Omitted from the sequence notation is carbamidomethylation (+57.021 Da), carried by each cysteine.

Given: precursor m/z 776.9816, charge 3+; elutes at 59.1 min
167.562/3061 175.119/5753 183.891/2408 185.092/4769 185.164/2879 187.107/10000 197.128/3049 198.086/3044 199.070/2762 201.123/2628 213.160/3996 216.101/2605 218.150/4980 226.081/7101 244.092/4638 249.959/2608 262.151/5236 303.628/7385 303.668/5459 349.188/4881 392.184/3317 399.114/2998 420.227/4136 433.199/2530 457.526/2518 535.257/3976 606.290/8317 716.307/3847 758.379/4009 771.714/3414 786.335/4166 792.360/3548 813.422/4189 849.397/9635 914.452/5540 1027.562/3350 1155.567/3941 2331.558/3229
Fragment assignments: y2-NH3 at 201.123; a2 at 216.101; y2 at 218.150; b2-H2O at 226.081; b2 at 244.092; y3 at 349.188; y4 at 420.227; y5 at 535.257; y6 at 606.290; y7 at 792.360; y8 at 849.397
Peptide: ENENDGESSVGTNM(ox)GWADAMAK
How sure: good
Formula: C92H141N27O40S2
Monoisotopic mass: 2327.9271 Da
Precursor mass error: -1.8 ppm
Bond coverage: 8 of 21
Measured neutral mass: 2327.923 Da

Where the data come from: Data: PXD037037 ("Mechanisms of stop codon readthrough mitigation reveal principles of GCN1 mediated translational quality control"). Organisms in this study: Caenorhabditis elegans and Homo sapiens. The digest was prepared with trypsin. Instrument: Q Exactive HF, HCD.